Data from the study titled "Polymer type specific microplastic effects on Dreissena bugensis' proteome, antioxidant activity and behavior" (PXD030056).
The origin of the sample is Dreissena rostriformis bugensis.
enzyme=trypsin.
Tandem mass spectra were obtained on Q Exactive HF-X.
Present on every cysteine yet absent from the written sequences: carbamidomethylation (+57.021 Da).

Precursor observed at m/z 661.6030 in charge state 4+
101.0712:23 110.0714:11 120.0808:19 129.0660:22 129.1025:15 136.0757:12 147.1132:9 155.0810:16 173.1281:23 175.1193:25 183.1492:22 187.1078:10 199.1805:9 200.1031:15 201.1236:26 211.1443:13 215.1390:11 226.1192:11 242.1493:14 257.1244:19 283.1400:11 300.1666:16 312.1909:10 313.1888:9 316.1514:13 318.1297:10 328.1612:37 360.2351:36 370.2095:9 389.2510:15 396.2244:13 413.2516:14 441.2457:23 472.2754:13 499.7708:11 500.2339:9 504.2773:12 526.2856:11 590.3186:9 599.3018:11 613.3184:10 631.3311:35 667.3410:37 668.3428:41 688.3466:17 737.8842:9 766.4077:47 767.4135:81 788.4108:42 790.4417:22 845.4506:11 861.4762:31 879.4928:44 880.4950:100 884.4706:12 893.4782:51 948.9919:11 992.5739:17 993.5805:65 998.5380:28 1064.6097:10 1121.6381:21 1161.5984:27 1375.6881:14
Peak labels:
* 175.1193 = y1 +R
* 360.2351 = y3 +GK
* 790.4417 = y7
* 861.4762 = y8 +A
* 998.5380 = y9 +H
* 499.7708 = y9²⁺
* 1161.5984 = y10 +Y
* 1375.6881 = y12 +DV
* 688.3466 = y12²⁺
* 737.8842 = y13²⁺ +V
* 788.4108 = y14²⁺ +T
* 893.4782 = y16²⁺ +PL
* 201.1236 = b2 +IS
* 631.3311 = b6
* 884.4706 = y16-H2O²⁺
* 948.9919 = y17-NH3²⁺
* 613.3184 = b6-H2O
* 173.1281 = a2
* 312.1909 = int PLT
* 316.1514 = int TDV
* 318.1297 = int TTD
* 526.2856 = int PLTVD
* 101.0712 = Imm-Q
* 110.0714 = Imm-H
* 136.0757 = Imm-Y
Peptide: ISLTTDVQPLTVDVYHATTLDGKR
Match confidence: 99%
Mods: none; Intensity explained: 37%; Cleavages seen: 12 of 23; Protein: Uncharacterized protein (DPMN_035209, A0A9D4RKT3); Location: 356-379; Measured neutral mass: 2642.383 Da; Order not shown by the fragments: I1-S2, L3-D6, V7-Q8, P9-L10, D13-V14, T18-D21, G22-K23
Likely interfering peptide: GAAGALLVYDITR [z=2] - b2 129.0660, b3 200.1031, b4 257.1244, b5 328.1612, y3 389.2510, b6 441.2457, y4 504.2773, y5 667.3410, y6 766.4077, y7 879.4928, y8 992.5739